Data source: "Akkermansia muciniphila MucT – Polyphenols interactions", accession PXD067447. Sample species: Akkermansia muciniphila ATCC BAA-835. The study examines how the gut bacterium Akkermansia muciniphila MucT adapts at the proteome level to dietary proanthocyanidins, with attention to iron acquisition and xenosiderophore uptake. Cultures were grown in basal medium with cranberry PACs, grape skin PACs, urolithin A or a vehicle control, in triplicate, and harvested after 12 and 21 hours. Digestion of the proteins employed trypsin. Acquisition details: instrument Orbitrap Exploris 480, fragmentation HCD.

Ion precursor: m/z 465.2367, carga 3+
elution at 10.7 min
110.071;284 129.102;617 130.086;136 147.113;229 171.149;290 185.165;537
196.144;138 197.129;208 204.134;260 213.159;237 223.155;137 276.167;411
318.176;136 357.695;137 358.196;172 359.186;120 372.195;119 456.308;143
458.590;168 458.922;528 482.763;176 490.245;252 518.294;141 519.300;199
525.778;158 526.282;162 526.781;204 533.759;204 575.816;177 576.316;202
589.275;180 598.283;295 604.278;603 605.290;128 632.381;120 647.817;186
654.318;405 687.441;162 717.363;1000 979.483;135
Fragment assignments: y(1)-H2O 129.102 | y(1)-NH3 130.086 | y(1) 147.113 | a(2) 171.149 | y(2) 204.134 | y(8) 2+ 490.245 | y(9) 2+ 533.759 | y(10)-H2O 2+ 589.275 | y(10) 2+ 598.283 | y(11) 2+ 647.817 | y(8) 979.483
Peptide: VVESPYRTEEGK
ID confidence: confident
Lower-ranked matches: nothing close
Molecular formula: C60H96N16O22 | Error: -0.2 ppm | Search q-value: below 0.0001 | From protein: ATP-dependent zinc metalloprotease FtsH (ftsH, B2UMY1) | Location: 130-141 | Precursor neutral mass: 1392.688 Da | Order not fixed by the main ion series: P5-E10